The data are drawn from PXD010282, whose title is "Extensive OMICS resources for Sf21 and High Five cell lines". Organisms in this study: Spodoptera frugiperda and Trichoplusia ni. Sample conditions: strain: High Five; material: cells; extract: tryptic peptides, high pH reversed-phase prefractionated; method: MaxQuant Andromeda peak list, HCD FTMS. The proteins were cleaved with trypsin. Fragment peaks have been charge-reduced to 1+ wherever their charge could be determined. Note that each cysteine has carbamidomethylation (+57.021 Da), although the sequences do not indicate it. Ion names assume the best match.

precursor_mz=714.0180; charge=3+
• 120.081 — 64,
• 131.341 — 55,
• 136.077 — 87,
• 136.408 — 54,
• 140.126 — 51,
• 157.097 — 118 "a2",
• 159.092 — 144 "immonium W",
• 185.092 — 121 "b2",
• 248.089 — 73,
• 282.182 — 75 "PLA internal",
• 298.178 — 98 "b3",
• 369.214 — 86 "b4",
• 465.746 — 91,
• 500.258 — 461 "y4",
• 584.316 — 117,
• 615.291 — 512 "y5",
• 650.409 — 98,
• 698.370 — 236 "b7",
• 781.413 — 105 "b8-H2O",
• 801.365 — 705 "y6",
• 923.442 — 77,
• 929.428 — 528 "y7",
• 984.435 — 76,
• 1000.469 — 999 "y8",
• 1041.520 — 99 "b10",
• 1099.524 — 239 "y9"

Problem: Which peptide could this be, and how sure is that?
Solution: {"SPLASIETNQVAQWN[+0.9840]SHTR": 0.95}

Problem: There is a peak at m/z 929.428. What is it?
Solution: For m/z 929.428, the assignment is y7: the last 7 residues (QWNSHTR), charge 1+.

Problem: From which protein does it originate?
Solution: Large ribosomal subunit protein uL3m (LOC113493294, A0A7E5VFE7, Trichoplusia ni), residues 73 to 91.

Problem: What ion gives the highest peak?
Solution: At m/z 1000.469 the ion is y8, which denotes the last 8 residues (AQWNSHTR), charge 1+.

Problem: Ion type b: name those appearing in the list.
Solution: b2, b3, b4, b7 and b10.